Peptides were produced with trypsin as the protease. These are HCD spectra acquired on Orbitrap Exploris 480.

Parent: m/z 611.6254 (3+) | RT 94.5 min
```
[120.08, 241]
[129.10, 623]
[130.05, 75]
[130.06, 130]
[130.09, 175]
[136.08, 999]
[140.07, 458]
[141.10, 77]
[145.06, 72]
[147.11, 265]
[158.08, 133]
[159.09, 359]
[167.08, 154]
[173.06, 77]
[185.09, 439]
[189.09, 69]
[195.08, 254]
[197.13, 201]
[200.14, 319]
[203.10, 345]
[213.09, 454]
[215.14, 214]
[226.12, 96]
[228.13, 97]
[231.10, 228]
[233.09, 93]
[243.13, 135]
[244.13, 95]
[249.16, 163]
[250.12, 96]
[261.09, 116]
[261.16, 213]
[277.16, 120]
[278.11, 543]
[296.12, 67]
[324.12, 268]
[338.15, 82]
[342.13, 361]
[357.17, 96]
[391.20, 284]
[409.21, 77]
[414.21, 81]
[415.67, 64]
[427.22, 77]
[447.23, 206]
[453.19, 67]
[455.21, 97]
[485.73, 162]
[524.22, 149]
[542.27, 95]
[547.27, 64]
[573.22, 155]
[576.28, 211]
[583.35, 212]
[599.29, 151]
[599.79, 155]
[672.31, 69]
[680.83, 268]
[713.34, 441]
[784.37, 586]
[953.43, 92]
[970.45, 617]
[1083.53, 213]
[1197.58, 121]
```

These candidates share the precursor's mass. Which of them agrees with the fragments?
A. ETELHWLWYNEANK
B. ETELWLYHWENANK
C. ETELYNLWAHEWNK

The peptide is ETELYNLWAHEWNK (C). Matched b and y ions per candidate: 4 for A, 4 for B and 15 for C.

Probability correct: 99%
Matched peaks: y1 147.11; y2 261.16; y3 447.23; y4 576.28; y5 713.34; y5^2 357.17; y6 784.37; y7 970.45; y7^2 485.73; y8 1083.53; y8^2 542.27; y9 1197.58; y9^2 599.29; y10^2 680.83; b2 231.10; y1-H2O 129.10; y1-NH3 130.09; y2-NH3 244.13; y7-NH3 953.43; y10-NH3^2 672.31; b2-H2O 213.09; b3-H2O 342.13; b4-H2O 455.21; a2 203.10; NL-CO internal 200.14; EL-CO internal 215.14; NL internal 228.13; EL internal 243.13; LY-CO internal 249.16; YN-CO internal 250.12; LY internal 277.16; YN internal 278.11; AHE internal 338.15; LYN internal 391.20; NLW internal 414.21; HEW internal 453.19; WAHE internal 524.22; immonium Y 136.08; immonium W 159.09; y9^2+i 599.79